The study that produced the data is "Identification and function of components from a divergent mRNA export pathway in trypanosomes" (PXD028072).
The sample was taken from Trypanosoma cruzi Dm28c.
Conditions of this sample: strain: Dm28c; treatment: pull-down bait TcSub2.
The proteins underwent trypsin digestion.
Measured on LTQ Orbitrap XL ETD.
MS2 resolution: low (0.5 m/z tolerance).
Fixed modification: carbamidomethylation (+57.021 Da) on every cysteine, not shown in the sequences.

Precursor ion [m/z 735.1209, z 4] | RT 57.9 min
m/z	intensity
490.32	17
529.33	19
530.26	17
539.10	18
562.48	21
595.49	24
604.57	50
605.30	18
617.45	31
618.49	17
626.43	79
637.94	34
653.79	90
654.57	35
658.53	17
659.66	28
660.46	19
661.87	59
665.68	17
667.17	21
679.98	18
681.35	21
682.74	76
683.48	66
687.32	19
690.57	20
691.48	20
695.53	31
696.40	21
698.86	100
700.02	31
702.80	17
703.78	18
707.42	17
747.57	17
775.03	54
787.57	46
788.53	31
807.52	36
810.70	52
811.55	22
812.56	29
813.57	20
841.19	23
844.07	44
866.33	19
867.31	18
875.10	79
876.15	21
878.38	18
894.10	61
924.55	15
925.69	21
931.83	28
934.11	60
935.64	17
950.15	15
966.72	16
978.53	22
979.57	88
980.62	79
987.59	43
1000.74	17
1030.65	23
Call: LGLDHDEAQPLEAALLEDEAPHAVVER
Posterior probability: 90%
Could also be: none in contention
Mods: none | Chemical formula: C127H201N35O45 | Theoretical neutral mass: 2936.4516 Da | Precursor mass error: +1.0 ppm | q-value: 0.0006
Peak annotations: {"y18+++": 653.79, "b9+": 979.57, "y16++": 875.10, "y14++": 775.03, "y15++": 810.70, "b15++": 787.57, "b16++": 844.07, "y7+": 807.52, "b13++": 695.53, "y17++": 931.83, "b11++": 595.49, "b19++": 1030.65, "y8+": 878.38, "b9++": 490.32}